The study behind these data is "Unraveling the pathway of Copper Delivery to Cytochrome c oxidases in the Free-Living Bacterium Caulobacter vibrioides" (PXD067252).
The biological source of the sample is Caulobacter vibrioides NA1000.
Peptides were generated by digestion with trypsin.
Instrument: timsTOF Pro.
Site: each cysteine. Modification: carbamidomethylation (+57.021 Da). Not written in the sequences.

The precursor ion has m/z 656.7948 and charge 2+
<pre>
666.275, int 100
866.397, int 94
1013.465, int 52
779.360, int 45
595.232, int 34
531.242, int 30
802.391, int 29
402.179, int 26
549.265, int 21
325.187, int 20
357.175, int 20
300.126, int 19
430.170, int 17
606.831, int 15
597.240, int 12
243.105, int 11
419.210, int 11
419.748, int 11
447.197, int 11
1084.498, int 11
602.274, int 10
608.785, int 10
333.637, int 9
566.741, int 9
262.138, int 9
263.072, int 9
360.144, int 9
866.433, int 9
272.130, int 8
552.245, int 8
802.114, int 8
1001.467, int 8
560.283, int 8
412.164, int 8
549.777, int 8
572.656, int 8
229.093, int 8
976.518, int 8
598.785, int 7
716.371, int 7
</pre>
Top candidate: GGNAFSLAAM[Oxidation]DDK
Reliability: high, 99%
Alternatives: none
Calculated mass: 1311.5765 Da | Explained intensity: 64% | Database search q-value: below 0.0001 | Protein match: Autotransporter protein (CCNA_00290, A0A0H3C5K7) | Taxon: Caulobacter vibrioides | Precursor neutral mass: 1311.575 Da
Peaks accounted for: 229.093 b3, 262.138 y2, 300.126 b4, 333.637 y6++, 360.144 y3-NH3, 430.170 b5-NH3, 447.197 b5, 531.242 y5-CH4SO, 595.232 y5, 602.274 y6-CH4SO, 666.275 y6, 779.360 y7, 802.391 y8-CH4SO, 866.397 y8, 1013.465 y9, 1084.498 y10